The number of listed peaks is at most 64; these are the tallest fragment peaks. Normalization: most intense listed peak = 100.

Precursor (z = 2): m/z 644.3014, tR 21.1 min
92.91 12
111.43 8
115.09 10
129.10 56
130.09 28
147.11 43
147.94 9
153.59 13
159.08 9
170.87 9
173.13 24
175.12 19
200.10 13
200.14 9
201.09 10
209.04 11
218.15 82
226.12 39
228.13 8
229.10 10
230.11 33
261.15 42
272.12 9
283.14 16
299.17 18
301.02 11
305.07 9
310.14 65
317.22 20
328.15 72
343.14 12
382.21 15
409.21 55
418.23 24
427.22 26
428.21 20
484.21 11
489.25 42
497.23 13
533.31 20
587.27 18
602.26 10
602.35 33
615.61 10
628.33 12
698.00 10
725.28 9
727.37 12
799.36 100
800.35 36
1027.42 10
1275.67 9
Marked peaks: y1 147.11, y2 261.15, y4 489.25, b5 587.27, b7 799.36, y1-H2O 129.10, y1-NH3 130.09, a2 173.13, internal PDP 310.14, internal PMN 343.14, internal DRDP 484.21
Possible sequences:
* SIDRDPDPMNK 0.90
Monoisotopic mass: 1286.5925 Da
Bonds covered: 4 of 10
Protein match: Outer membrane lipoprotein BamD-like domain-containing protein (NITMOv2_0710, A0A0K2G847)
Position in protein: 106-116
Observed mass: 1286.588 Da

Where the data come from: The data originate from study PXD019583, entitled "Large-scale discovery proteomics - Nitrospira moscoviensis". The sample was taken from Nitrospira moscoviensis. Sample details: run type: fraction series; strain: M-1; genome: NZ_CP011801.1; material: cells; medium: NOB mineral salts medium with nitrite; setting: membrane bioreactor, steady state; extract: soluble protein fraction, high pH reversed-phase fractionated; fraction: high pH fraction 1. Peptides were generated by digestion with trypsin. Spectra from Q Exactive.